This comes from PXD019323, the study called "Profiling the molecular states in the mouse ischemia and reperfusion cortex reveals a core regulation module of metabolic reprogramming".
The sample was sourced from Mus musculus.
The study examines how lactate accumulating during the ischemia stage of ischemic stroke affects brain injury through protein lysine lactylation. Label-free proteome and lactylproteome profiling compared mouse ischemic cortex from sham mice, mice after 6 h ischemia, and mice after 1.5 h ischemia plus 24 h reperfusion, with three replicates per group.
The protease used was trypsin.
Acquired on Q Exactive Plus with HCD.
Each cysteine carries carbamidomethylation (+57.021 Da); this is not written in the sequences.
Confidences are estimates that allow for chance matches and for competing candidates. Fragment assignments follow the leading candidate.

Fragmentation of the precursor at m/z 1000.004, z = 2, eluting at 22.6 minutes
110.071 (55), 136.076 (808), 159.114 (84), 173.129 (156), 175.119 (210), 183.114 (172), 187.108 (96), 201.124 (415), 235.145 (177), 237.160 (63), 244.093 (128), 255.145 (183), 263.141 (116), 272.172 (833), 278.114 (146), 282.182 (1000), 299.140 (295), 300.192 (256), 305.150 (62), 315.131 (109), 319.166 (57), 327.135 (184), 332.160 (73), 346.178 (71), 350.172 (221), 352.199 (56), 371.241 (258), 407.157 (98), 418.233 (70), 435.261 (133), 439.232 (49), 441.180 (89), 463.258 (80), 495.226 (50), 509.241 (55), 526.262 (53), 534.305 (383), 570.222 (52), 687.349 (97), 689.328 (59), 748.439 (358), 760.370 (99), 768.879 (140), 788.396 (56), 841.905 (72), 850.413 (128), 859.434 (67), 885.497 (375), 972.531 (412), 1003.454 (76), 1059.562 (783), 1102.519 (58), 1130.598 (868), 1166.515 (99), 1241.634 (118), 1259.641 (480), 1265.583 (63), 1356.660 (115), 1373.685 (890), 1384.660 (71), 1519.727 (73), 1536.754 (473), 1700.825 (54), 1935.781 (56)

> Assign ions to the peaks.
{"175.12": "y1+ +R", "272.17": "y2+ +P", "371.24": "y3+ +V", "534.31": "y4+ +Y", "748.44": "y5+ +K[hydroxyisobutyryl]", "885.50": "y6+ +H", "972.53": "y7+ +S", "1059.56": "y8+ +S", "1130.60": "y9+ +A", "1259.64": "y10+ +E", "1373.69": "y11+ +N", "687.35": "y11++", "1536.75": "y12+ +Y", "768.88": "y12++", "850.41": "y13++ +Y", "201.12": "b2+ +IS", "300.19": "b3+ +V", "463.26": "b4+ +Y", "255.15": "y2-NH3+", "1241.63": "y10-H2O+", "1356.66": "y11-NH3+", "1519.73": "y12-NH3+", "760.37": "y12-NH3++", "183.11": "b2-H2O+", "282.18": "b3-H2O+", "173.13": "a2+", "435.26": "a4+", "159.11": "internal-SV-CO", "187.11": "internal-SV", "235.15": "internal-VY-CO", "244.09": "internal-NE", "263.14": "internal-VY", "278.11": "internal-YN", "299.14": "internal-YY-CO", "315.13": "internal-NEA", "327.14": "internal-YY", "332.16": "internal-SVY-H2O", "350.17": "internal-SVY", "352.20": "internal-HK[hydroxyisobutyryl]", "407.16": "internal-YNE", "439.23": "internal-SHK[hydroxyisobutyryl]", "441.18": "internal-YYN", "526.26": "internal-SSHK[hydroxyisobutyryl]", "570.22": "internal-YYNE", "110.07": "immonium H", "136.08": "immonium Y"}

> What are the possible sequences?
  ISVYYNEASSHK[hydroxyisobutyryl]YVPR | 0.90

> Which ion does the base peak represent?
m/z 282.182 represents b3-H2O+, namely the first 3 residues (ISV), charge 1+ after loss of water.

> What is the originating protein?
Tubulin beta-3 chain (Tubb3, Q9ERD7), residues 47 to 62.